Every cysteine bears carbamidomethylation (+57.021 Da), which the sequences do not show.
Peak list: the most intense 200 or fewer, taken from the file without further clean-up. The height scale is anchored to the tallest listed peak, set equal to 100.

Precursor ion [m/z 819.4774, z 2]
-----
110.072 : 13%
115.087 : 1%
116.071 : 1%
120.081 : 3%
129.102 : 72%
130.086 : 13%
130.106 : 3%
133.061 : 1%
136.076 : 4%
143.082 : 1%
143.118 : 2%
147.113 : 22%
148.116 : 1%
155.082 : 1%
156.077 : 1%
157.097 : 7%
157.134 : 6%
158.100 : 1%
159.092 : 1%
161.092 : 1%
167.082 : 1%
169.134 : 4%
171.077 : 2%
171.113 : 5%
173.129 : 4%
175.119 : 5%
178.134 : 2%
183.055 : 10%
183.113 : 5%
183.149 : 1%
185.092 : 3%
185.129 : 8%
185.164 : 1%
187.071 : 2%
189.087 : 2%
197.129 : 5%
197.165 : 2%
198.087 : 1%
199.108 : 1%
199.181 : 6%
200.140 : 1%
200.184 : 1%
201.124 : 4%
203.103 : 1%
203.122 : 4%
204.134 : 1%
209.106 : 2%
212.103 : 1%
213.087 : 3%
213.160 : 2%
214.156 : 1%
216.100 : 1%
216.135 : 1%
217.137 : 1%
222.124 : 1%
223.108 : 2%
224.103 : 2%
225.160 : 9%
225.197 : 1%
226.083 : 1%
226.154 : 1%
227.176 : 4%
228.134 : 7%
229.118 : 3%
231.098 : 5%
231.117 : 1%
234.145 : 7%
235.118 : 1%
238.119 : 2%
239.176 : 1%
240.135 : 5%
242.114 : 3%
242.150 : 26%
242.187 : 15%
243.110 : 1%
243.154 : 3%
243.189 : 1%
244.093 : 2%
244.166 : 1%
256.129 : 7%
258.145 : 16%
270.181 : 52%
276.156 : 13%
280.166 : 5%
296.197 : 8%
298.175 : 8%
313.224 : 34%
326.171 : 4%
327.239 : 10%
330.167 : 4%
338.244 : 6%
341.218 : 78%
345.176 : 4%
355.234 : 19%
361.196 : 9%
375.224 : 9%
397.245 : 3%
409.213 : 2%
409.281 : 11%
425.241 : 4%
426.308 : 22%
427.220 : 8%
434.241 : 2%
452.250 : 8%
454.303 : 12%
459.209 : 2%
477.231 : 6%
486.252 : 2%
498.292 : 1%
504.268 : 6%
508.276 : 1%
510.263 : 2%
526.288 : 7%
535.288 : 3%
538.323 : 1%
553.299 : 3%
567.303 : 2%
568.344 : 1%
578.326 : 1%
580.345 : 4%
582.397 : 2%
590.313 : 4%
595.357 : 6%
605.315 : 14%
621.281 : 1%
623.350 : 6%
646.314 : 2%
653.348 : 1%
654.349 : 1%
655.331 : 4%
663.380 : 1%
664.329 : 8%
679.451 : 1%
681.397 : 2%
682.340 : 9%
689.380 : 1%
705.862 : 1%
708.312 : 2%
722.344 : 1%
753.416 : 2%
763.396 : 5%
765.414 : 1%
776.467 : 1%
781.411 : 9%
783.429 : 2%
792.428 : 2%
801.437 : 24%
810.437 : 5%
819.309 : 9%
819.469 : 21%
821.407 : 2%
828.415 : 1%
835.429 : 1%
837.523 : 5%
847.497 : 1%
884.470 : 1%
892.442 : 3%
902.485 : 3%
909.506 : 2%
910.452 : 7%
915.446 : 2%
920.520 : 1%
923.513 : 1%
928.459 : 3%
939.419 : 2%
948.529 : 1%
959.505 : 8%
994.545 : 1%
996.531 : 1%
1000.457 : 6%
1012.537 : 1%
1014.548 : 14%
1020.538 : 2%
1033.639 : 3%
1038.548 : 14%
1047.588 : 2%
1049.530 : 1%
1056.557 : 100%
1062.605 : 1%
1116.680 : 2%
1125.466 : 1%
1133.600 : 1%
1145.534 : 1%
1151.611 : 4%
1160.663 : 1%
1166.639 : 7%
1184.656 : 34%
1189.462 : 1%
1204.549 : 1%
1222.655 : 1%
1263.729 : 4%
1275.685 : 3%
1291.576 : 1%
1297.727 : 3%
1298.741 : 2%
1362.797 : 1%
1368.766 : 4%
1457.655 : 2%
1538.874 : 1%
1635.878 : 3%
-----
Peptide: VGLAIKPGTPVTEVEK (almost certain, 99%)
Elemental formula: C74H128N18O23
Monoisotopic mass: 1636.9400 Da
Intensity explained: 66%
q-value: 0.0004
Precursor neutral mass: 1636.940 Da
Fragment assignments:
- 129.102: a2+
- 130.086: y1-NH3+
- 130.106: a2+ isotope
- 143.118: int(GL-CO)
- 147.113: y1+
- 148.116: y1+ isotope
- 155.082: int(PG)
- 157.097: b2+
- 157.134: int(LA-CO)
- 158.100: b2+ isotope
- 169.134: int(PV-CO)
- 171.113: int(GL)
- 173.129: int(VT-CO)
- 183.113: int(VT-H2O)
- 185.129: int(LA)
- 197.129: int(PV)
- 199.108: int(TP)
- 201.124: int(VT)
- 203.103: int(TE-CO)
- 213.087: int(TE-H2O)
- 226.154: int(KP)
- 229.118: int(EV)
- 231.098: int(TE)
- 238.119: int(PGT-H2O)
- 242.150: int(GLA)
- 242.187: a3+
- 243.154: int(GLA) isotope
- 243.189: a3+ isotope
- 256.129: int(PGT)
- 258.145: y2-H2O+
- 270.181: b3+
- 276.156: y2+
- 280.166: int(TPV-H2O)
- 298.175: int(TPV)
- 313.224: a4+
- 330.167: int(VTE)
- 341.218: b4+
- 355.234: int(GLAI)
- 375.224: y3+
- 426.308: a5+
- 427.220: int(PVTE)
- 452.250: int(PGTPV)
- 454.303: b5+
- 459.209: int(TEVE)
- 486.252: y4-H2O+
- 504.268: y4+
- 526.288: int(PVTEV)
- 553.299: int(PGTPVT)
- 582.397: b6+
- 605.315: y5+
- 655.331: int(PVTEVE)
- 679.451: b7+
- 783.429: y7-H2O+
- 801.437: y7+
- 837.523: b9+
- 884.470: y8-H2O+
- 902.485: y8+
- 959.505: y9+
- 1033.639: b11+
- 1038.548: y10-H2O+
- 1056.557: y10+
- 1116.680: b12-H2O+
- 1166.639: y11-H2O+
- 1184.656: y11+
- 1263.729: b13+
- 1297.727: y12+
- 1298.741: y12+ isotope
- 1362.797: b14+
- 1368.766: y13+
- 1538.874: y15+

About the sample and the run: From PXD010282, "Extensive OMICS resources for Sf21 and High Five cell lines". The study covers Spodoptera frugiperda and Trichoplusia ni. Sample details: strain: Sf21; material: cells; extract: tryptic peptides, high pH reversed-phase prefractionated; method: MaxQuant Andromeda peak list, HCD FTMS. Digested with trypsin. Where isotope peaks gave a fragment's charge, it was converted to its singly charged m/z.